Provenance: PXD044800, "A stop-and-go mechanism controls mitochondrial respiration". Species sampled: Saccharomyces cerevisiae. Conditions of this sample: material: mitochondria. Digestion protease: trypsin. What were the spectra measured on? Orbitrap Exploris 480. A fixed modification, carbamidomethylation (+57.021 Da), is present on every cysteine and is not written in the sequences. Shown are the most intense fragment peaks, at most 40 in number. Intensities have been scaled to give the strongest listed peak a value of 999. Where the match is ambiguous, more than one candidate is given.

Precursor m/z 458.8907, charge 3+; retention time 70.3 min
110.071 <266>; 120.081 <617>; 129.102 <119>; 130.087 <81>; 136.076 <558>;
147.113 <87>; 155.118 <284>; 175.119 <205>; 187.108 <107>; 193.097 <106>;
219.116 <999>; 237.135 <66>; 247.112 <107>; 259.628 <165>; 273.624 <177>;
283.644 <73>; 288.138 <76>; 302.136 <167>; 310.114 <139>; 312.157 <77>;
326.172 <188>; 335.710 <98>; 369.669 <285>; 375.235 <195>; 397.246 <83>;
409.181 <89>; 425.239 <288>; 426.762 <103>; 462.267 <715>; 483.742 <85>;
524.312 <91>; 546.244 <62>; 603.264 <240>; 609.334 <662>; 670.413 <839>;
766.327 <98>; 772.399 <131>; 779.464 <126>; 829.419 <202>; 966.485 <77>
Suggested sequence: N(deam)GHVHGYFSSLR, probability 0.95
Chemical formula: C61H87N19O18 | Precursor mass error: +1.9 ppm | Bond coverage: 8 of 11 | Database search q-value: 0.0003 | Protein match: Alanine--glyoxylate aminotransferase 1 (AGX1, P43567) | Position in protein: 228-239 | Residues the ladder does not order: N1-H3, S10-L11
Fragment ions: 110.071 is imm. H; 120.081 is imm. F; 136.076 is imm. Y; 175.119 is y1; 237.135 is int. HV; 273.624 is b5++; 302.136 is b6++; 310.114 is b3; 375.235 is y3; 409.181 is b4; 462.267 is y4; 483.742 is y8++; 546.244 is b5; 603.264 is b6; 609.334 is y5; 766.327 is b7; 772.399 is y6; 829.419 is y7; 966.485 is y8